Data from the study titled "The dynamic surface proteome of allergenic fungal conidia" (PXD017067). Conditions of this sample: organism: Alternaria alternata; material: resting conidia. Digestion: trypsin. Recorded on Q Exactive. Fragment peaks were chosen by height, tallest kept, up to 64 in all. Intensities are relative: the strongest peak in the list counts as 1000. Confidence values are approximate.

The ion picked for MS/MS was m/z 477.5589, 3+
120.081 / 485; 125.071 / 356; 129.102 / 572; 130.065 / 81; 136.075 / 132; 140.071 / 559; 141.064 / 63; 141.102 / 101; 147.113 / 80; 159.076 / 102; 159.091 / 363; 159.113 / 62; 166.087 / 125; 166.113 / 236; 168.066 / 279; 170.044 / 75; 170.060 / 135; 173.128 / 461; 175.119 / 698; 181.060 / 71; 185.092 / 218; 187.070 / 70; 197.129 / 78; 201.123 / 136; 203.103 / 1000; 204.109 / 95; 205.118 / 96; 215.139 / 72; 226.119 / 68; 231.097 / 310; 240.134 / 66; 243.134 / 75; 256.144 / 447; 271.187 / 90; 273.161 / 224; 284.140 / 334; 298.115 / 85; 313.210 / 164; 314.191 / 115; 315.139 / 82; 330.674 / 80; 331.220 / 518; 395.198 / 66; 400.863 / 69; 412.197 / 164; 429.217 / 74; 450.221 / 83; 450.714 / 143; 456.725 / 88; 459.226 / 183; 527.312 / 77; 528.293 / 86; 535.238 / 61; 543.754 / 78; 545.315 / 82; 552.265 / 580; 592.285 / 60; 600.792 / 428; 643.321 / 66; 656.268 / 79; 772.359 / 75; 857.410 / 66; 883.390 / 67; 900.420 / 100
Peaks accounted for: y1 = 175.119, y2 = 331.220, y2^2 = 166.113, y4 = 545.315, y4^2 = 273.161, y5^2 = 330.674, y6^2 = 395.198, y7^2 = 459.226, y8^2 = 552.265, y9^2 = 600.792, y9^3 = 400.863, b2 = 231.097, y2-18 = 313.210, y2-17 = 314.191, y3-17 = 429.217, y4-17 = 528.293, y5-17 = 643.321, y6-17 = 772.359, y7-17 = 900.420, y7-18^2 = 450.221, y7-17^2 = 450.714, y8-17^2 = 543.754, a2 = 203.103, internal PW-28 = 256.144, internal PW = 284.140, internal PWQ = 412.197, internal PWQED = 656.268, immonium W = 159.091, a2 13C = 204.109
Sequence: TEPWQEDVDRR
Confidence: 99%
PTMs: none | Molecular formula: C60H91N19O22 | Precursor error: -2.6 ppm | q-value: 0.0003 | Measured neutral mass: 1429.655 Da | Order not shown by the fragments: T1-E2, V8-D9